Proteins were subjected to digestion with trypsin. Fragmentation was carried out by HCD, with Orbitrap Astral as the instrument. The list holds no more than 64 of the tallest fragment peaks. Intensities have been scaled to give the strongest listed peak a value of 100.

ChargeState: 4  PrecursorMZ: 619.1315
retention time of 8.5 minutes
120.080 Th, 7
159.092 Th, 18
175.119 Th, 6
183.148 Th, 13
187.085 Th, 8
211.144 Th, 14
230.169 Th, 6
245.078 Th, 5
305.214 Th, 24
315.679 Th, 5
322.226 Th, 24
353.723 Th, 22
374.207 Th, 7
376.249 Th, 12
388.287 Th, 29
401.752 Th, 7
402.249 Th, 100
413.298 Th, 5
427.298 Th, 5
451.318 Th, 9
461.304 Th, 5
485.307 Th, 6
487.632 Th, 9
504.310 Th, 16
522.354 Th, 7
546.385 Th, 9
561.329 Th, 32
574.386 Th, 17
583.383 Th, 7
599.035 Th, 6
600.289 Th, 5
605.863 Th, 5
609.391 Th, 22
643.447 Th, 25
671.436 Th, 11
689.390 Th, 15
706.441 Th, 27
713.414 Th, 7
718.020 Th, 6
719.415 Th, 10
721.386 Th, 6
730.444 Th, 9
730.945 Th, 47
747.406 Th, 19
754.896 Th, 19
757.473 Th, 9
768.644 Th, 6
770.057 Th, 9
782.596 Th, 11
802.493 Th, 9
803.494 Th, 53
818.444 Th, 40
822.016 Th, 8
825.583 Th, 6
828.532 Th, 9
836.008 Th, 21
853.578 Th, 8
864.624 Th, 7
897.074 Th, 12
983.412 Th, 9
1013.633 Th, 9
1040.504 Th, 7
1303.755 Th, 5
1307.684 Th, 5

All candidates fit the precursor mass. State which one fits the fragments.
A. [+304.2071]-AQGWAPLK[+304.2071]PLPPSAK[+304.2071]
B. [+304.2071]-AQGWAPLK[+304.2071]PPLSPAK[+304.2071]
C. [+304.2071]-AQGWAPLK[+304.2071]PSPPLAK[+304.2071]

Option A. Matches (b and y ions) = 16 for A, 12 for B and 10 for C.

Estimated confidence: very strong
Peak labels:
159.09,W immonium
183.15,int. PL-CO
211.14,int. PL
305.21,tag ion
353.72,y4++
376.25,b1
402.25,y5++
451.32,y1
504.31,b2
522.35,y2
561.33,b3
609.39,y3
643.45,int. PLK[+304.2071]
706.44,y4
719.42,a4
730.95,b8++
747.41,b4
803.49,y5
818.44,b5
828.53,y10++
836.01,b10++
853.58,int. PLK[+304.2071]PL
1013.63,y7